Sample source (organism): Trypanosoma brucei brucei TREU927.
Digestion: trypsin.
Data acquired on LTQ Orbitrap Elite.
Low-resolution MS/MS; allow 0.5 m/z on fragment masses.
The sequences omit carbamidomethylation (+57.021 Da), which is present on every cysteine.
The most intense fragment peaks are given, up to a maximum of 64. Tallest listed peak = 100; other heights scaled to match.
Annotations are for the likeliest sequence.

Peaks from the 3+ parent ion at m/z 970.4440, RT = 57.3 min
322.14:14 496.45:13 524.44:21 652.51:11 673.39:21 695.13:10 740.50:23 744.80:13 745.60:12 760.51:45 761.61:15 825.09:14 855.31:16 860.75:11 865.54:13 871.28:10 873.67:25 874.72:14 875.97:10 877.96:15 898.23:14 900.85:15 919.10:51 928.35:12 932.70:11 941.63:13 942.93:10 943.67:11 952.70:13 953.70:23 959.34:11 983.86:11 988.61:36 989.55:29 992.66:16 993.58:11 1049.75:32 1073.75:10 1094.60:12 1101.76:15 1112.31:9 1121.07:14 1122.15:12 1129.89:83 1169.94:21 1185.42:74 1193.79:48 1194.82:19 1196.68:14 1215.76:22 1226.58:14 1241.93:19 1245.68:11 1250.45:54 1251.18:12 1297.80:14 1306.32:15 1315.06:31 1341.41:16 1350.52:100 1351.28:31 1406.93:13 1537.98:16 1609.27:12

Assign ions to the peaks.
673.39 y5, 760.51 y6, 873.67 y7, 988.61 y8, 1101.76 y9, 1215.76 y10, 825.09 y14++, 919.10 y16++, 992.66 y17++, 1049.75 y18++, 1129.89 y19++, 1193.79 y20++, 1250.45 y21++, 1315.06 y22++, 1350.52 y23++, 900.85 y23+++, 1406.93 y24++, 524.44 b5, 652.51 b6, 1073.75 b9, 952.70 b17-H2O++, 496.45 a5, 761.61 y6 M+1, 874.72 y7 M+1, 989.55 y8 M+1

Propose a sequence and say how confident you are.
PLAELQCNFSTCTGDNIDISHDVFR (near certain)